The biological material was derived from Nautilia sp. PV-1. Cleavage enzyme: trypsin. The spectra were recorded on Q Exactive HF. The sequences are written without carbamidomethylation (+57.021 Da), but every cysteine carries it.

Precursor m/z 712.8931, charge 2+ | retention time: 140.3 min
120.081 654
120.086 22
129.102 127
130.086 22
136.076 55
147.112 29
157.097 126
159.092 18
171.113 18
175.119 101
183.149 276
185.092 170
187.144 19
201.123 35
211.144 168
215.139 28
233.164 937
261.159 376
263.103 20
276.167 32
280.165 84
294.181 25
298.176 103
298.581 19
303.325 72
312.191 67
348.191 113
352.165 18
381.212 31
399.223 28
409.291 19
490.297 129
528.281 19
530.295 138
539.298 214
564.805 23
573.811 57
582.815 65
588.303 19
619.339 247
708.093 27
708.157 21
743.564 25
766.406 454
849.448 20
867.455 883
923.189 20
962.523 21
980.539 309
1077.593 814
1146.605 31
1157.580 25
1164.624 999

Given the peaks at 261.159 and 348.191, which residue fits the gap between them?
The distance between the peaks is 87.032, which fits the residue mass of serine (S), 87.032.

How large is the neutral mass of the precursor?
1423.772 Da, obtained as 2 × (m/z − 1.00728).

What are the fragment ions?
  175.119 y1 +R
  276.167 y2 +T
  490.297 y4 +TL
  619.339 y5 +E
  766.406 y6 +F
  867.455 y7 +T
  980.539 y8 +L
  1077.593 y9 +P
  539.298 y9(2+)
  1164.624 y10 +S
  582.815 y10(2+)
  261.159 b2 +FI
  348.191 b3 +S
  849.448 y7-H2O
  962.523 y8-H2O
  530.295 y9-H2O(2+)
  1146.605 y10-H2O
  573.811 y10-H2O(2+)
  233.164 a2
  157.097 int(SP-CO)
  183.149 int(PL-CO)
  185.092 int(SP)
  187.144 int(LT-CO)
  201.123 int(IS)
  211.144 int(PL)
  215.139 int(LT)
  280.165 int(ISP-H2O)
  294.181 int(PLT-H2O)
  298.176 int(ISP)
  312.191 int(PLT)
  399.223 int(SPLT)
  588.303 int(PLTFE)
  120.081 F immonium

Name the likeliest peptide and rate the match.
FISPLTFETLTR 99%

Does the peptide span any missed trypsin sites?
Zero.

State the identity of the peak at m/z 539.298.
The annotation at m/z 539.298 is y9(2+), which stands for the last 9 residues (PLTFETLTR), charge 2+.

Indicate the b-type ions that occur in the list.
b2 and b3.

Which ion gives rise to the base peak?
The signal at m/z 1164.624 corresponds to y10, namely the last 10 residues (SPLTFETLTR), charge 1+.